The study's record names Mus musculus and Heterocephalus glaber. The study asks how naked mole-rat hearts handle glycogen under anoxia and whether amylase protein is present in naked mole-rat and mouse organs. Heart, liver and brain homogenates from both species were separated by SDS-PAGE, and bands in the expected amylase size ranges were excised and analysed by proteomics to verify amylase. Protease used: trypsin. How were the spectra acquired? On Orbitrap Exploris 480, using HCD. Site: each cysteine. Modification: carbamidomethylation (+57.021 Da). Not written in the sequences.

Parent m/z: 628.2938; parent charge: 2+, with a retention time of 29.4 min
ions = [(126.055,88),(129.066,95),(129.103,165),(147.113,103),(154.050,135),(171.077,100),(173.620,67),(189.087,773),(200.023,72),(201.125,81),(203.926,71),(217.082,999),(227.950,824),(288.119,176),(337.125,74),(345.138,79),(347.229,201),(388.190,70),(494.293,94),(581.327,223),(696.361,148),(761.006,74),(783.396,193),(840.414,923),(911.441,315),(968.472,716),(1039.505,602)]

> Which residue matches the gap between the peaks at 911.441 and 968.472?
The gap amounts to 57.031; the matching residue is glycine (G) at residue mass 57.021.

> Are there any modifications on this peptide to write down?
No, there is none to report.

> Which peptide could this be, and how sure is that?
* SEAGAGSDSFSLK - almost certain, 99%

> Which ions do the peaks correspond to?
147.113 y1+
347.229 y3+
494.293 y4+
581.327 y5+
696.361 y6+
783.396 y7+
840.414 y8+
911.441 y9+
968.472 y10+
1039.505 y11+
217.082 b2+
288.119 b3+
345.138 b4+
129.103 y1-H2O+
189.087 a2+
129.066 AG internal
201.125 SL internal

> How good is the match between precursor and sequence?
m/z (calc) = 628.2937; error = +0.2 ppm.

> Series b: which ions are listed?
b2, b3 and b4.

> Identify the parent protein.
Short/branched chain specific acyl-CoA dehydrogenase, mitochondrial (ACADSB, A0A0P6JFP7, Heterocephalus glaber), residues 177 to 189 (other genes whose proteins hold it: 1).

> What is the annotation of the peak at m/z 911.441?
Identity of m/z 911.441: y9+ - the last 9 residues (AGSDSFSLK), charge 1+.